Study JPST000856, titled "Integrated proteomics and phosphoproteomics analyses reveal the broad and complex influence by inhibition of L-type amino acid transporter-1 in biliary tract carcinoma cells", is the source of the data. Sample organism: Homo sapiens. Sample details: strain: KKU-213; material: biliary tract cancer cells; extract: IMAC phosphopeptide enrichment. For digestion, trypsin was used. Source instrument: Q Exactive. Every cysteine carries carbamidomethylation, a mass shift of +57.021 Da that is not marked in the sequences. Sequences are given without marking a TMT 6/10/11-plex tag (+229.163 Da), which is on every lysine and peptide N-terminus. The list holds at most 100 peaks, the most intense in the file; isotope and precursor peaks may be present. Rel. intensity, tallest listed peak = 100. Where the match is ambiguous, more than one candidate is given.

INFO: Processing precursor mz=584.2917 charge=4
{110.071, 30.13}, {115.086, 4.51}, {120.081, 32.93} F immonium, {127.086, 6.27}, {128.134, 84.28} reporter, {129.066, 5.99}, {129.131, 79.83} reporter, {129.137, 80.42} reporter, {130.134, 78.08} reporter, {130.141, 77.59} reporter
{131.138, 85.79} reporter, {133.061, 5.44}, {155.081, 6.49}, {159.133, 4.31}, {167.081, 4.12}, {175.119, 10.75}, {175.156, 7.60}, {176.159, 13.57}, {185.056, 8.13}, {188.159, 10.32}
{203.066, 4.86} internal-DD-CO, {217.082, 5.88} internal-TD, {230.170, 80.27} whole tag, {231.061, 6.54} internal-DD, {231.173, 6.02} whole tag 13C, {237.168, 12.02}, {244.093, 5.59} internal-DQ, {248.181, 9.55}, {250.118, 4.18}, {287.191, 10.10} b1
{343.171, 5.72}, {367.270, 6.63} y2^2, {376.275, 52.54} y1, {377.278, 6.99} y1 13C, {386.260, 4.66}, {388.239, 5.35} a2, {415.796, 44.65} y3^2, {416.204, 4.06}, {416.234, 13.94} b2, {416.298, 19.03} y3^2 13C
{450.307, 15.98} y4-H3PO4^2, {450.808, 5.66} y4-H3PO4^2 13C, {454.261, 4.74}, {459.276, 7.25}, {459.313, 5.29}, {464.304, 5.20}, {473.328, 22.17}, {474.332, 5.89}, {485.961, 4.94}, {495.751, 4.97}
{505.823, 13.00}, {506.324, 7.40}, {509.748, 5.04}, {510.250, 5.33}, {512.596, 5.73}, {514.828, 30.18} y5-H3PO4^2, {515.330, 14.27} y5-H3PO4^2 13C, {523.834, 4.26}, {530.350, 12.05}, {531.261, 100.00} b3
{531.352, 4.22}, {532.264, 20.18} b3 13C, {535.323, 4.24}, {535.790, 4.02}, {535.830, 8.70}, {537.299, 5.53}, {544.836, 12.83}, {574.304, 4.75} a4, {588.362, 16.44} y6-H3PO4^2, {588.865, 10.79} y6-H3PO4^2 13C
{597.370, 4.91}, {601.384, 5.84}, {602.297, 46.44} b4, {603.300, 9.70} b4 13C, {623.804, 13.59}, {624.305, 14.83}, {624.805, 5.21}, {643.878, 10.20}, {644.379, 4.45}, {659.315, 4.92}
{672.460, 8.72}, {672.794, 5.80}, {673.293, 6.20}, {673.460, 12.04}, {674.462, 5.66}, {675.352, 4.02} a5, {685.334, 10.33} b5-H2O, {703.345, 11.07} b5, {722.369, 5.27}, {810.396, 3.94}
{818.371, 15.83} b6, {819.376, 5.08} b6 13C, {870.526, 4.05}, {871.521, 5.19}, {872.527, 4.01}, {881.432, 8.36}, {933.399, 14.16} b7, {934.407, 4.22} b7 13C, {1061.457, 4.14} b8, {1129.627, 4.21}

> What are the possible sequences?
GEDATDDQFES(+79.97)PKK
How sure: confident
Also possible: nothing close